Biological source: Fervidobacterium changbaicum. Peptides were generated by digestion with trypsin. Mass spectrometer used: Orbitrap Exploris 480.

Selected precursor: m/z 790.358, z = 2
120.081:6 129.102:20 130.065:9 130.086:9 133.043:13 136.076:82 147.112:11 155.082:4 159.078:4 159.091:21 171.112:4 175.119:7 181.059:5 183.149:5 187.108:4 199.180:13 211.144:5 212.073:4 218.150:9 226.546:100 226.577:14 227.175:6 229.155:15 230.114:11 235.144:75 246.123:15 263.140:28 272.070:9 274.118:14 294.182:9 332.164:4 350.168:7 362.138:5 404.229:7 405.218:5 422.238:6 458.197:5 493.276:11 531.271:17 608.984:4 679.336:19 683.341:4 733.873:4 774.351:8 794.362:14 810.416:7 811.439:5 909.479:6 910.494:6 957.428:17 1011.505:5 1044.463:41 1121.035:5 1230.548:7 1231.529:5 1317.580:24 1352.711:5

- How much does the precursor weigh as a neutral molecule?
  1578.701 Da; that is (m/z − 1.00728) times 2.

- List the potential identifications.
  YVSWSYDGEAQFK
Confidence in the match: almost certain, 99%

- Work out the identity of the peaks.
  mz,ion
136.076,immonium Y
235.144,a2
1044.463,y9
263.140,b2
1317.580,y11
159.091,immonium W
129.102,y1-H2O
679.336,y6
957.428,y8
246.123,internal SW-CO
274.118,internal SW
794.362,y7
147.112,y1
493.276,y4
294.182,y2
130.086,y1-NH3
404.229,y3-H2O
1230.548,y10
350.168,b3
120.081,immonium F
422.238,y3
405.218,y3-NH3
332.164,b3-H2O
187.108,internal VS

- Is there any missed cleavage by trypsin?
  Zero missed sites.

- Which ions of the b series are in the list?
  b2 and b3.

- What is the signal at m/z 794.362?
  Ion: y7. m/z: 794.362. Corresponds to the last 7 residues (DGEAQFK), charge 1+.

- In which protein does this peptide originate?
  GLUG domain-containing protein (CBS1_07545, A0ABX5QT97), residues 341 to 353.